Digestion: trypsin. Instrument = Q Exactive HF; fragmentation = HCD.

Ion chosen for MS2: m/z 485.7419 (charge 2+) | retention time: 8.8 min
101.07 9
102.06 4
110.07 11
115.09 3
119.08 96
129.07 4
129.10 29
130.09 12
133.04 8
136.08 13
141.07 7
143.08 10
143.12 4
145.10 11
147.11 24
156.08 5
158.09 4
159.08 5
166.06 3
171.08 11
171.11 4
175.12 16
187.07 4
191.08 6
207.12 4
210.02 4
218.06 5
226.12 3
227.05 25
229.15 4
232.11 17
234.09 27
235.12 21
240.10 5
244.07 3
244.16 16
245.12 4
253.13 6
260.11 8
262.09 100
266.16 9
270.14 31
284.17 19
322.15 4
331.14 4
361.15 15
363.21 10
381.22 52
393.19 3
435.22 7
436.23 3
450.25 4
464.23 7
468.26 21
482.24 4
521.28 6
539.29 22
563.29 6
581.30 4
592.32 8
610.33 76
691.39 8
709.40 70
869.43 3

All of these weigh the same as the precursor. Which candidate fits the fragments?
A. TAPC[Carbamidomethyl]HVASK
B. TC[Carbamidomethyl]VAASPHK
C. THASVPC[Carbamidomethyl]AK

B = TC[Carbamidomethyl]VAASPHK. Matching the b and y ions to the spectrum gives 4 for A, 11 for B and 3 for C.

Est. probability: 99%
Explained peaks: b2 262.09, y6 610.33, y7 709.40, y3 381.22, y1-H2O 129.10, a2 234.09, y1 147.11, y5 539.29, y4 468.26, int(PH) 235.12, y2 284.17, int(C[Carbamidomethyl]V-CO) 232.11, b3 361.15, y1-NH3 130.09, imm H 110.07, y3-H2O 363.21, int(AA) 143.08, y2-H2O 266.16, y6-H2O 592.32, y7-H2O 691.39, int(C[Carbamidomethyl]V) 260.11, imm C(cam) 133.04, y8²⁺ 435.22, int(AS-H2O) 141.07, y5-H2O 521.28, int(AS) 159.08, int(VA) 171.11, y4-H2O 450.25, int(VA-CO) 143.12, int(PH-CO) 207.12, int(SPH) 322.15, int(C[Carbamidomethyl]VA) 331.14, y8 869.43, int(ASPH) 393.19, b2-H2O 244.07, int(AA-CO) 115.09, y4-NH3²⁺ 226.12